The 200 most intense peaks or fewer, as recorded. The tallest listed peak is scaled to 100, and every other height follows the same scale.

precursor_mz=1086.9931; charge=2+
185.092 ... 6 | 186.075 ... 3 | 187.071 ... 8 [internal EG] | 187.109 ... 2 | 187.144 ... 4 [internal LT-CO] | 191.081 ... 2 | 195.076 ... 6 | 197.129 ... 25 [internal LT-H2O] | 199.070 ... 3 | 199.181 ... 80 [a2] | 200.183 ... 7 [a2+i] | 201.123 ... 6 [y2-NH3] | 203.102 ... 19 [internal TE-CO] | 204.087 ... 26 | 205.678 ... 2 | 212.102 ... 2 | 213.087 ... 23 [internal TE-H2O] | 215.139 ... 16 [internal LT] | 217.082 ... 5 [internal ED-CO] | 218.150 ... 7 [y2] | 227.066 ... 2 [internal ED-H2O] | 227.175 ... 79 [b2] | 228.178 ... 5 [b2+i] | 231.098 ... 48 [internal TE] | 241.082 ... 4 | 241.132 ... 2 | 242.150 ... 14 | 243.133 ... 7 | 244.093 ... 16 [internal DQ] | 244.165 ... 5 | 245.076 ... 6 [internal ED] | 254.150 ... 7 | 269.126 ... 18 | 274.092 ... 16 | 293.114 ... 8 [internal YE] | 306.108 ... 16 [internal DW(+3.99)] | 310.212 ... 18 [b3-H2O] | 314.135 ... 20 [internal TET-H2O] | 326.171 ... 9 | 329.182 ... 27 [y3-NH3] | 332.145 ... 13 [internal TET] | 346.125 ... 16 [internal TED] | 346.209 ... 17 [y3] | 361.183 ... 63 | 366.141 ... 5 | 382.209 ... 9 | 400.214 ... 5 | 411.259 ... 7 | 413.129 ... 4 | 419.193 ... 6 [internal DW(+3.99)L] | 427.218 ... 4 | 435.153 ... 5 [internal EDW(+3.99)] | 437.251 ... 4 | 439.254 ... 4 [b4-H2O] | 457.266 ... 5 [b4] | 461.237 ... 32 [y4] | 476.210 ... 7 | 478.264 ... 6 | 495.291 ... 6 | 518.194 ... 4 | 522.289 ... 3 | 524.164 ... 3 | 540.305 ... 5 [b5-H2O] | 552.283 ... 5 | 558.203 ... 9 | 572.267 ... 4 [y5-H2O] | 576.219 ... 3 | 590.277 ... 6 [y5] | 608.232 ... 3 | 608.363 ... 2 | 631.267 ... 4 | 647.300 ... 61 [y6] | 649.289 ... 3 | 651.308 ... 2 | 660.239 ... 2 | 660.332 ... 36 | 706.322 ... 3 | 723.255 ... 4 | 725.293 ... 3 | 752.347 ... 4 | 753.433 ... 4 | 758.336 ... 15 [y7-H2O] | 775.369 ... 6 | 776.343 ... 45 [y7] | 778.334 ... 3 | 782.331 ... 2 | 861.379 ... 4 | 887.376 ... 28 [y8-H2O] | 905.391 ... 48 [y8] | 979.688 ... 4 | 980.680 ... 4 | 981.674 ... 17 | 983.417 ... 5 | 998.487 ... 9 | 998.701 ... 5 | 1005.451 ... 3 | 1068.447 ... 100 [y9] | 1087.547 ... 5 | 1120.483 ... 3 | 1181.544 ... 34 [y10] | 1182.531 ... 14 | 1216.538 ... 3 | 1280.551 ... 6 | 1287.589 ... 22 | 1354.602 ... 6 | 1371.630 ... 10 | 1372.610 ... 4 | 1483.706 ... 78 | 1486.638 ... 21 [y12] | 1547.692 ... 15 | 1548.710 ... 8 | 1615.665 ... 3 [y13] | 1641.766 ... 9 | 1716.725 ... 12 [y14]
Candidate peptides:
- LLTETEDW(+3.99)LYEEGEDQAK (90%)
Modified residues: oxidation to kynurenine on W8 | Elemental formula: C94H141N21O38 | Precursor error: -1.4 ppm | Matched intensity: 61% | From protein: Heat shock protein 105 kDa (HSPH1, Q92598) | Neutral mass: 2171.972 Da | Order not fixed by the main ion series: T3-E4, D7-W8, A17-K18

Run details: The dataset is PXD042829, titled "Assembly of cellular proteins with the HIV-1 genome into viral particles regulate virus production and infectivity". The sample comes from Homo sapiens. Experimental condition: strain: SupT1; material: Flag immunoprecipitate from cell lysate. The protease here was trypsin. MS instrument: Q Exactive. Fragment m/z values are singly charged equivalents where a charge could be assigned, and as recorded otherwise.